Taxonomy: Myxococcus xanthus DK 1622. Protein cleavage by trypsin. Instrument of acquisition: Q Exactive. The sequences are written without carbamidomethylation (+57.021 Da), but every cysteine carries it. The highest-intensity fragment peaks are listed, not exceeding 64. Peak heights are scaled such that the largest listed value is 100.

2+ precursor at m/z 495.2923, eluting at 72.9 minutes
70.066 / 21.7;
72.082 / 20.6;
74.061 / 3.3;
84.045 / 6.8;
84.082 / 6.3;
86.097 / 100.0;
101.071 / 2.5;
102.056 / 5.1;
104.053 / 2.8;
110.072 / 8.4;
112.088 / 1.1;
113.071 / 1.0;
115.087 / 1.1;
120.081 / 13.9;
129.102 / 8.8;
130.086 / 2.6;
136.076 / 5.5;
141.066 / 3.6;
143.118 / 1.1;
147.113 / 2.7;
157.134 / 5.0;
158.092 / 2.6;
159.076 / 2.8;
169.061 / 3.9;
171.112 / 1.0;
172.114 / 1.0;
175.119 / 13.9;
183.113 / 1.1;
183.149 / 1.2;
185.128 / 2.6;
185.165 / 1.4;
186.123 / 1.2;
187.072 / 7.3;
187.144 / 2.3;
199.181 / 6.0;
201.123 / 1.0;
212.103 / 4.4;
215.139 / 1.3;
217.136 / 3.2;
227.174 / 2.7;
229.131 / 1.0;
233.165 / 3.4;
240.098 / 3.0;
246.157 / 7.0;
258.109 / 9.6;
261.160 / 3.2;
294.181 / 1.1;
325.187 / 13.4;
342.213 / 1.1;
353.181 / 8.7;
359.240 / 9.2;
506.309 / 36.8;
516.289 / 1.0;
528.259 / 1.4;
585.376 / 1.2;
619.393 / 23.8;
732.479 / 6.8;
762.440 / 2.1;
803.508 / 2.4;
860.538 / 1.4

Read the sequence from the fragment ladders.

The precursor m/z of 495.2923 at charge 2+ translates to a neutral mass of 988.570 Da.

y ladder as read from the C-terminus, with water plus a proton (19.018) as the base:
y1 175.119: +156.101 = R
y2 246.157: +71.038 = A
y3 359.240: +113.083 = L/I
y4 506.309: +147.069 = F
y5 619.393: +113.084 = L/I
y6 732.479: +113.086 = L/I
y7 803.508: +71.029 = A
y8 860.538: +57.030 = G
Going from the last y ion to the whole peptide (MH+): 129.04 = E

With a proton (1.007) as the starting point, the b ladder from the N-terminus reads:
b? 187.072: +186.065 = possibly W, or A + D, or E + G
b? 258.109: +71.037 = A

Matched peptide: EGALLFLAR. Calculated mass: 988.571 Da. Telling L from I takes more than these masses.

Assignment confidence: secure, 99%
Peak labels:
- 84.045: immonium E-18
- 86.097: immonium L/I
- 102.056: a1
- 112.088: immonium R-17
- 120.081: immonium F
- 157.134: int(AL-28)
- 158.092: y1-17
- 159.076: a2
- 169.061: b2-18
- 175.119: y1
- 185.128: int(AL)
- 187.072: b2
- 199.181: int(LL-28)
- 227.174: int(LL)
- 229.131: y2-17
- 233.165: int(LF-28)
- 240.098: b3-18
- 246.157: y2
- 258.109: b3
- 261.160: int(LF)
- 342.213: y3-17
- 353.181: b4-18
- 359.240: y3
- 506.309: y4
- 619.393: y5
- 732.479: y6
- 803.508: y7
- 860.538: y8